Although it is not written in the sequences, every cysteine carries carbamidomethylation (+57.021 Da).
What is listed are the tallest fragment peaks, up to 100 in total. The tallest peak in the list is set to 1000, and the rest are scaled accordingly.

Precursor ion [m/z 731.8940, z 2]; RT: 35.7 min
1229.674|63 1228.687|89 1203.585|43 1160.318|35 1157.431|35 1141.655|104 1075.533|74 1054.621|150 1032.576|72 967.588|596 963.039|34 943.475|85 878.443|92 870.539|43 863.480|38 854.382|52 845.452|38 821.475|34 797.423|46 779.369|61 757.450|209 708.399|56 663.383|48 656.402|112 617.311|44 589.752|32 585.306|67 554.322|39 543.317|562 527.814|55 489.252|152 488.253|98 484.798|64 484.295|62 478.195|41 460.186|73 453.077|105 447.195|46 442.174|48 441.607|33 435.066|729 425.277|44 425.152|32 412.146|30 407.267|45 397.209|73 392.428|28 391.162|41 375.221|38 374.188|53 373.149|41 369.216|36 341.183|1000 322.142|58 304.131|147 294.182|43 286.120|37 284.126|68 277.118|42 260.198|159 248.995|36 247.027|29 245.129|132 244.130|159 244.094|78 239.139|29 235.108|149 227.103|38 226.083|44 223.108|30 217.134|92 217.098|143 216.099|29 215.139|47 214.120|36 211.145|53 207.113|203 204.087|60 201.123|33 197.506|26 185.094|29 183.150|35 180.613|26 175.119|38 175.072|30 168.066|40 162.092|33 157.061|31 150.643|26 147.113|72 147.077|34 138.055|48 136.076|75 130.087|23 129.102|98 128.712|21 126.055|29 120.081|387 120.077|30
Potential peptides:
1. FSSSSPLTLPADLK: 99%
Mods: none | Chemical formula: C66H107N15O22 | Monoisotopic mass: 1461.7715 Da | Precursor mass error: +1.3 ppm | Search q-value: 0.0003 | Protein match: E3 ubiquitin-protein ligase TTC3 (TTC3, P53804) | Residues: 452-465 | Neutral mass: 1461.773 Da | Order not shown by the fragments: F1-S2, P10-D12
Assignments: immonium F 120.081, y1-H2O 129.102, y1-NH3 130.087, y1 147.113, a2 207.113, b2-H2O 217.098, b2 235.108, y2 260.198, internal PAD 284.126, b3-H2O 304.131, b3 322.142, b4-H2O 391.162, internal LPAD 397.209, internal PLTL 425.277, b5-H2O 478.195, y9++ 484.295, y9++ M+1 484.798, y10++ 527.814, y5 543.317, y6 656.402, y7 757.450, y8 870.539, y9 967.588, y10 1054.621, y11 1141.655, y12 1228.687

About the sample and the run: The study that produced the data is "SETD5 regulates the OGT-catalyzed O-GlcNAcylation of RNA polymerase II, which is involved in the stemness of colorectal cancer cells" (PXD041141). The material is from Homo sapiens. Anti-FLAG immunoprecipitation of SETD5, SDS-PAGE band excision, in-gel tryptic digestion; nanoLC C18 on an Orbitrap Fusion Lumos with HCD and oxonium-ion-triggered EThcD, data-dependent acquisition. Recorded for this sample: strain: HEK293T; material: cells, anti-FLAG immunoprecipitate (SETD5 gel band); genotype: Flag-SETD5 and OGT overexpression; treatment: Thiamet-G (OGA inhibitor); extract: anti-FLAG immunoprecipitation, in-gel tryptic digest. The digesting enzyme was trypsin. Measured on Orbitrap Fusion Lumos (HCD).